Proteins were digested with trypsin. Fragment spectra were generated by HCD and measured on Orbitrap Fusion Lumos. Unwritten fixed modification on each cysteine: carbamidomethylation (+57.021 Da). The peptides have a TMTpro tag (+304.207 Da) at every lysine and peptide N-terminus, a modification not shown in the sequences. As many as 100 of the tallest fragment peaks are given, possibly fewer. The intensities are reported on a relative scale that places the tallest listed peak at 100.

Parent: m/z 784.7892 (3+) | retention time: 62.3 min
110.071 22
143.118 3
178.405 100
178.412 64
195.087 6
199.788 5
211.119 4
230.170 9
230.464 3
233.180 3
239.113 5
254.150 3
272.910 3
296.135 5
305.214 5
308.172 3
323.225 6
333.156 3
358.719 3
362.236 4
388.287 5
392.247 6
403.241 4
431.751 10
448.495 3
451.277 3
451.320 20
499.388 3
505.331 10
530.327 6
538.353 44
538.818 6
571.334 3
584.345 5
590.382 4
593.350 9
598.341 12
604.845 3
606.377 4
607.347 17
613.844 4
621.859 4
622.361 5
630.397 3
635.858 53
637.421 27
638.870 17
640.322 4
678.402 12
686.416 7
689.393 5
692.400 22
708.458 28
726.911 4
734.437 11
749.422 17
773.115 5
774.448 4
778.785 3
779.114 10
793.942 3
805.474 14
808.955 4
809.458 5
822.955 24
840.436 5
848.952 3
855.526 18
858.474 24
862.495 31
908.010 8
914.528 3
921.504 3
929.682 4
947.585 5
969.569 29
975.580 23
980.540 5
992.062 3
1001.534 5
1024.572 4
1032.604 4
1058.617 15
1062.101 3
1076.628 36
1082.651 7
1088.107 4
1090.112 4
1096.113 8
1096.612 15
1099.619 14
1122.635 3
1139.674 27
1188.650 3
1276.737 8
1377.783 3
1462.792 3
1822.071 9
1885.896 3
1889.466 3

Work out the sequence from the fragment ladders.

Neutral mass 2351.346 Da (precursor m/z 784.7892, 3+).

In the y series, reading runs from the C-terminus and begins at water plus a proton (19.018):
y1 451.320: +432.302 = K(+304.21)
y2 538.353: +87.033 = S
y3 637.421: +99.068 = V
y4 708.458: +71.037 = A
y5 855.526: +147.068 = F
y6 969.569: +114.043 = N
y7 1082.651: +113.082 = L/I
y8 1139.674: +57.023 = G
y9 1276.737: +137.063 = H
y10 1377.783: +101.046 = T
The gap from the last y ion to the whole peptide (MH+) is 974.57, which corresponds to an unassigned stretch

We read the b series from the N-terminus, starting from a proton (1.007):
b1 392.247: +391.240 = S with the terminal +304.21
b2 505.331: +113.084 = L/I
b3 606.377: +101.046 = T
b4 734.437: +128.060 = Q
b5 805.474: +71.037 = A
b6 862.495: +57.021 = G
b7 975.580: +113.085 = L/I
b8 1076.628: +101.048 = T

The peptide SITQAGLTHGINFAVSK is the match, with a theoretical mass of 2351.346 Da. The masses do not tell L from I, so that choice is not read from the ladders.

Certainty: 0.99
Matched peaks:
imm H 110.071
HG internal 195.087
TH-CO internal 211.119
TH internal 239.113
THG internal 296.135
tag ion 305.214
HGI internal 308.172
NFA internal 333.156
b1 392.247
y1 451.320
b2 505.331
y2 538.353
b9-H2O++ 598.341
b3 606.377
b9++ 607.347
b10++ 635.858
y3 637.421
y9++ 638.870
y10++ 689.393
b11++ 692.400
y4 708.458
b4 734.437
b12++ 749.422
y12++ 774.448
precursor-H2O+++ 778.785
precursor-NH3+++ 779.114
b5 805.474
b13++ 822.955
y5 855.526
b14++ 858.474
b6 862.495
b15++ 908.010
a7 947.585
y6 969.569
b7 975.580
b8-H2O 1058.617
b8 1076.628
y7 1082.651
y8 1139.674
y9 1276.737
y10 1377.783